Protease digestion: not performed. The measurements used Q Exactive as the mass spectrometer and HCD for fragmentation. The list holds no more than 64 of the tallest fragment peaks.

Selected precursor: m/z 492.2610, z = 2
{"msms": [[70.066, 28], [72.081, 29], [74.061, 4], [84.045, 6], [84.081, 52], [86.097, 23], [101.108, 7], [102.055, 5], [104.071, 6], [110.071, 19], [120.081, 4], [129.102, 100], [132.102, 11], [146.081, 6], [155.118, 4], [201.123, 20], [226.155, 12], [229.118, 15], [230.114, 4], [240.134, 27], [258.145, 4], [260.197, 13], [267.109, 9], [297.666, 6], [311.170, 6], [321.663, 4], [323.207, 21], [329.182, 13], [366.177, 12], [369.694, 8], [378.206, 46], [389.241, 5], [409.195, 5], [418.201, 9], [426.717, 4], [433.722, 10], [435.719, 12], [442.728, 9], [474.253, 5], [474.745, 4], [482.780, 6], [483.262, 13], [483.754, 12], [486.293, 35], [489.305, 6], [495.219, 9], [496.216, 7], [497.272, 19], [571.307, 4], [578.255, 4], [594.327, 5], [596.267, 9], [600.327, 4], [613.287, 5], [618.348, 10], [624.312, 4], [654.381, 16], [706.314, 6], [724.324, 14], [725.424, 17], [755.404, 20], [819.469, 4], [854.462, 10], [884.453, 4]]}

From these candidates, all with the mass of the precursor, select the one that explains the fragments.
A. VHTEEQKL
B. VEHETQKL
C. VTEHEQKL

Answer B: VEHETQKL.

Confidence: 99%
Ion assignments:
132.102	y1
260.197	y2
489.305	y4
618.348	y5
755.404	y6
378.206	y6 2+
884.453	y7
442.728	y7 2+
229.118	b2
366.177	b3
495.219	b4
596.267	b5
724.324	b6
426.717	b7 2+
369.694	y6-NH3 2+
433.722	y7-H2O 2+
578.255	b5-H2O
706.314	b6-H2O
418.201	b7-NH3 2+
201.123	a2
230.114	int(TQ)
267.109	int(EH)
496.216	int(HETQ)
72.081	immonium V
74.061	immonium T
84.045	immonium E-H2O
84.081	immonium K-NH3
86.097	immonium L/I
101.108	immonium K
102.055	immonium E
110.071	immonium H